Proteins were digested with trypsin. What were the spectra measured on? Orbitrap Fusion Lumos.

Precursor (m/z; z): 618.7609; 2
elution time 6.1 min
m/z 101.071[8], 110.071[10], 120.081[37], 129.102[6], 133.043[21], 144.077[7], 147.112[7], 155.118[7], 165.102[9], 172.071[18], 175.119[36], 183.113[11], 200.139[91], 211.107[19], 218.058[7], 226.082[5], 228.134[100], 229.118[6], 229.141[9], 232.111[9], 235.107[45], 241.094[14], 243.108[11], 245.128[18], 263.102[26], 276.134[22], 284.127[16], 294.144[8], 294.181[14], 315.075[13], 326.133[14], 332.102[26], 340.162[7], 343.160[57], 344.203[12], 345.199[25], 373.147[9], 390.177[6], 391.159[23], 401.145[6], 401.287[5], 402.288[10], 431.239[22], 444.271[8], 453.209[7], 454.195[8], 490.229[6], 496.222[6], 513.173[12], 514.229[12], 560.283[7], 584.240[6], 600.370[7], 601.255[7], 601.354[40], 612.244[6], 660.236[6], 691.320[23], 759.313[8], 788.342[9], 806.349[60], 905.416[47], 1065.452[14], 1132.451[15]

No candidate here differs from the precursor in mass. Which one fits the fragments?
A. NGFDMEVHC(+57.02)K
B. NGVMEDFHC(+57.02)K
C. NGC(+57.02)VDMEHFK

C, that is, NGC(+57.02)VDMEHFK. Compare the matched b and y ions: 3 for A, 3 for B and 11 for C.

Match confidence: 99%
Peak labels: 110.071 imm(H) | 120.081 imm(F) | 129.102 y1-H2O | 133.043 imm(C(cam)) | 144.077 a2 | 147.112 y1 | 172.071 b2 | 294.181 y2 | 315.075 b3-NH3 | 332.102 b3 | 431.239 y3 | 453.209 y7²⁺ | 513.173 internal-DMEH | 560.283 y4 | 691.320 y5 | 788.342 y6-H2O | 806.349 y6 | 905.416 y7 | 1065.452 y8